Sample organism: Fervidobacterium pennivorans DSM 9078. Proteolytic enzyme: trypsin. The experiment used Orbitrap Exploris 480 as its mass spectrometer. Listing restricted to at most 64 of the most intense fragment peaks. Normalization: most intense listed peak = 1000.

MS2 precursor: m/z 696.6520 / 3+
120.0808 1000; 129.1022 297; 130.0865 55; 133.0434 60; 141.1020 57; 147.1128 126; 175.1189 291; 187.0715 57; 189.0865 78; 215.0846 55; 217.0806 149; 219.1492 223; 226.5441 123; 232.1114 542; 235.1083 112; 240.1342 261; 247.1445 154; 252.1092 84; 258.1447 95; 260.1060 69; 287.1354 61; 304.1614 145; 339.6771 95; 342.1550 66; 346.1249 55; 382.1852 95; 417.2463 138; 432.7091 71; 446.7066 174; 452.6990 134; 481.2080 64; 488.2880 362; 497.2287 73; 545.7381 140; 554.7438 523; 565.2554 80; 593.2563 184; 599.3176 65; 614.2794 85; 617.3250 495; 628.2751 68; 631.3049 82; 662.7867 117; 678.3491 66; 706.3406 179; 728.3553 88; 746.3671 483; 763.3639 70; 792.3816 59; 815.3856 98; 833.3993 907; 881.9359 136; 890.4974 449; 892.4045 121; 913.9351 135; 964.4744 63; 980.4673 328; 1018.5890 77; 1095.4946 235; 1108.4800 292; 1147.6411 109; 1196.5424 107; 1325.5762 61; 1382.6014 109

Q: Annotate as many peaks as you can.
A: 175.1189 [y(1)+], 304.1614 [y(2)+], 417.2463 [y(3)+], 617.3250 [y(5)+], 746.3671 [y(6)+], 833.3993 [y(7)+], 980.4673 [y(8)+], 1095.4946 [y(9)+], 1196.5424 [y(10)+], 1325.5762 [y(11)+], 1382.6014 [y(12)+], 342.1550 [b(3)+], 593.2563 [b(5)+], 706.3406 [b(6)+], 763.3639 [b(7)+], 382.1852 [b(7)++], 892.4045 [b(8)+], 446.7066 [b(8)++], 497.2287 [b(9)++], 1108.4800 [b(10)+], 554.7438 [b(10)++], 628.2751 [b(11)++], 287.1354 [y(2)-NH3+], 599.3176 [y(5)-H2O+], 728.3553 [y(6)-H2O+], 815.3856 [y(7)-H2O+], 545.7381 [b(10)-H2O++], 662.7867 [b(12)-H2O++], 678.3491 [a(6)+], 187.0715 [int(GE)], 189.0865 [int(TD-CO)], 217.0806 [int(TD)], 235.1083 [int(FS)], 252.1092 [int(HN)], 346.1249 [int(ETD)], 120.0808 [immonium F]

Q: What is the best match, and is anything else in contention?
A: FGHNHLGETDFSEEAIER - 0.99

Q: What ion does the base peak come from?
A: mz=120.0808; ion=immonium F; description=the immonium ion of phenylalanine

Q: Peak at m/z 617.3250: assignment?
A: m/z 617.3250 is due to y(5)+, that is, the last 5 residues (EAIER), charge 1+.

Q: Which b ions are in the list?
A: b3, b5, b6, b7, b8, b9, b10 and b11.